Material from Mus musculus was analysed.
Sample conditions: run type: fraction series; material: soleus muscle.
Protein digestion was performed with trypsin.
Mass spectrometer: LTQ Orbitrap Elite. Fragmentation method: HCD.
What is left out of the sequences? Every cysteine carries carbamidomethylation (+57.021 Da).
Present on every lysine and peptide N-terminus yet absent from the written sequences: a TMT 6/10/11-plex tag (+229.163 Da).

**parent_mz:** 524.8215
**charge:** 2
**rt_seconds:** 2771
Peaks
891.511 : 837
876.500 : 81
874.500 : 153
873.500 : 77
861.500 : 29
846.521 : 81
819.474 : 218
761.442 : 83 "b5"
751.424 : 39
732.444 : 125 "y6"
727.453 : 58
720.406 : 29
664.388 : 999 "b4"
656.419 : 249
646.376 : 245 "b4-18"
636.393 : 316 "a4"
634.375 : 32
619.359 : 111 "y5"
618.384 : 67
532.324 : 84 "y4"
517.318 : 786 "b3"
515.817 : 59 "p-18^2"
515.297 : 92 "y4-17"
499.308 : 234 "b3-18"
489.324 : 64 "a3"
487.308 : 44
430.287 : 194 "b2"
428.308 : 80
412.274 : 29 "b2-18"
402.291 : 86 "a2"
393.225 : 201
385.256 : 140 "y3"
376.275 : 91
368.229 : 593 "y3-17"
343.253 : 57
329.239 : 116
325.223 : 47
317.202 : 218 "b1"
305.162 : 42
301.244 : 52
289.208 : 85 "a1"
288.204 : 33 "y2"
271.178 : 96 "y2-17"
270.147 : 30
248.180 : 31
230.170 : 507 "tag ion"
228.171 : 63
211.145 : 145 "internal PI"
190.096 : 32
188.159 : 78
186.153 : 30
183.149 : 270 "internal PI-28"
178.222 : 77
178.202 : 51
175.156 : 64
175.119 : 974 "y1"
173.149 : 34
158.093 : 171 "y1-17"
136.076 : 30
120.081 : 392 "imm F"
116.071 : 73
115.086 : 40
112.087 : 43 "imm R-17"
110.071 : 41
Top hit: SLSFPIR, 99%
Modifications: only the fixed ones; Elemental formula: C46[13C]4H82N11[15N]O12; Precursor mass error: +0.5 ppm; Backbone bonds with an ion: 6 of 6; Neutral mass: 1047.628 Da